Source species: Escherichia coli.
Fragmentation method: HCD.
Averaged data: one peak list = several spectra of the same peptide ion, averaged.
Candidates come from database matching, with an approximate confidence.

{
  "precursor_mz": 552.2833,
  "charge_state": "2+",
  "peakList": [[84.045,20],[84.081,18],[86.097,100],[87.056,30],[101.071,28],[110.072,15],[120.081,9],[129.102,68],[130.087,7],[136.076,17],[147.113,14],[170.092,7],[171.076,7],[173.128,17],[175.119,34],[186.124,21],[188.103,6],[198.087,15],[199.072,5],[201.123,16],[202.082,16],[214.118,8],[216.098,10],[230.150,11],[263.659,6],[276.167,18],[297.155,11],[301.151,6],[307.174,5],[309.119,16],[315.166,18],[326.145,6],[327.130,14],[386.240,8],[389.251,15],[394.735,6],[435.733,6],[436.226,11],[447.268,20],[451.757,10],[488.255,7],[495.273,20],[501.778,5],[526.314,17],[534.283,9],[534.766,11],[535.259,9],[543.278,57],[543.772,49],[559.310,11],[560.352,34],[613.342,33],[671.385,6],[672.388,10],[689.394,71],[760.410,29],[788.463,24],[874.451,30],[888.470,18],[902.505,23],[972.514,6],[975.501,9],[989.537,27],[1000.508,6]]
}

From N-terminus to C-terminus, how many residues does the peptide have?
9 residues long.

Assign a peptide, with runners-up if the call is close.
- QSQFSHITR (0.99)

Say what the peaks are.
175.119: y1, 276.167: y2, 389.251: y3, 526.314: y4, 263.659: y4++, 613.342: y5, 307.174: y5++, 760.410: y6, 888.470: y7, 975.501: y8, 488.255: y8++, 216.098: b2, 435.733: y7-H2O++, 436.226: y7-NH3++, 198.087: b2-H2O, 199.072: b2-NH3, 326.145: b3-H2O, 327.130: b3-NH3, 101.071: a1, 188.103: a2, 543.278: parent-H2O++, 543.772: parent-NH3++, 84.045: Imm-Q-NH3, 86.097: Imm-L/I, 110.072: Imm-H, 120.081: Imm-F